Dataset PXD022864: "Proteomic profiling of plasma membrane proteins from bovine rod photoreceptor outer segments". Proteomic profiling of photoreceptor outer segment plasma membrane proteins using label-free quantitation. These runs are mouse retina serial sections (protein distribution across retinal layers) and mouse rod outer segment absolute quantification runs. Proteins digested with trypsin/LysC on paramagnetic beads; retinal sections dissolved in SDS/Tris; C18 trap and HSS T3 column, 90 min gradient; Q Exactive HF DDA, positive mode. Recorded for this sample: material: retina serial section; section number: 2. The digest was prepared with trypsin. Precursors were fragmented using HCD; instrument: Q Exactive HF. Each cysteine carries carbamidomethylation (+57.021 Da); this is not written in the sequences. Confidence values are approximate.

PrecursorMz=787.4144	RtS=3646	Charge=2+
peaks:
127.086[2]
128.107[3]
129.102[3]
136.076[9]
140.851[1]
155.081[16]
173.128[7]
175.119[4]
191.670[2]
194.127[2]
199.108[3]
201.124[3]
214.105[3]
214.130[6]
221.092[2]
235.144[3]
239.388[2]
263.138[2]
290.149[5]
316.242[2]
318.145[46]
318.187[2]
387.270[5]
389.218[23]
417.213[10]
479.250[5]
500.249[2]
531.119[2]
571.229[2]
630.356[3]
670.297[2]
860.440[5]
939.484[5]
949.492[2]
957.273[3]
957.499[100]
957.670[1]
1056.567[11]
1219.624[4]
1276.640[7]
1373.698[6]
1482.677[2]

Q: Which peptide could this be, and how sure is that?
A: VTPGYVPTEQDVLR
Confidence: 99%

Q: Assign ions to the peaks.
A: 175.12 y1 | 387.27 y3 | 630.36 y5 | 860.44 y7 | 957.50 y8 | 479.25 y8++ | 1056.57 y9 | 1219.62 y10 | 1276.64 y11 | 1373.70 y12 | 201.12 b2 | 939.48 y8-H2O | 500.25 b5-H2O | 173.13 a2 | 127.09 int PG-CO | 155.08 int PG | 199.11 int TP | 221.09 int GY | 235.14 int YV-CO | 263.14 int YV | 318.15 int PGY | 417.21 int PGYV | 136.08 Imm-Y

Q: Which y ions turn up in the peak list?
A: y1, y3, y5, y7, y8, y9, y10, y11 and y12.

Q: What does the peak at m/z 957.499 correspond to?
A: The identity of the m/z 957.499 peak is y8: the last 8 residues (PTEQDVLR), charge 1+.